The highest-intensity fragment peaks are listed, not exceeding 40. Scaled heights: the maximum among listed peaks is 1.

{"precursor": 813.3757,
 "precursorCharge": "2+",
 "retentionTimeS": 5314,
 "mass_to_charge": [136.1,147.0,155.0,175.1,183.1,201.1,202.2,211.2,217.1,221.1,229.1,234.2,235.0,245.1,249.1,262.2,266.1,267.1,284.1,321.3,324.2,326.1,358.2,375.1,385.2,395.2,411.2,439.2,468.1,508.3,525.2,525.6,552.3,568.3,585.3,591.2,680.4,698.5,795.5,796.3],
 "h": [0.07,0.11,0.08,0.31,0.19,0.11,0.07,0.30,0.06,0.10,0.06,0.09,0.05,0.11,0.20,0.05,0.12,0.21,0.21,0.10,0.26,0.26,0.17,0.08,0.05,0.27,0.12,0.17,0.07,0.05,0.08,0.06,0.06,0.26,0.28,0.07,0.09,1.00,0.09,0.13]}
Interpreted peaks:
y(1): 147.0
y(2)-NH3: 217.1
y(2): 234.2
b(2)-H2O: 249.1
b(2): 267.1
y(3): 321.3
b(3): 395.2
y(4): 468.1
b(4): 508.3
b(5)-H2O: 591.2
y(12)^2: 680.4
Suggested sequence: (ac)-SHQLTFADSEFSSK 99%
Chemical formula: C71H104N18O26 | Precursor mass error: -0.0 ppm | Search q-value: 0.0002 | Observed mass: 1624.737 Da | Order not shown by the fragments: S1-H2, T5-E10

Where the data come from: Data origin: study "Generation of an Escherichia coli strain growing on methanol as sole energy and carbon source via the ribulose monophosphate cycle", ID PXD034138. Sample species: Escherichia coli. Recorded for this sample: material: cells. Peptides were produced with trypsin as the protease. The mass spectrometer was Orbitrap Fusion Lumos. Expect fragment mass errors of up to 0.5 m/z.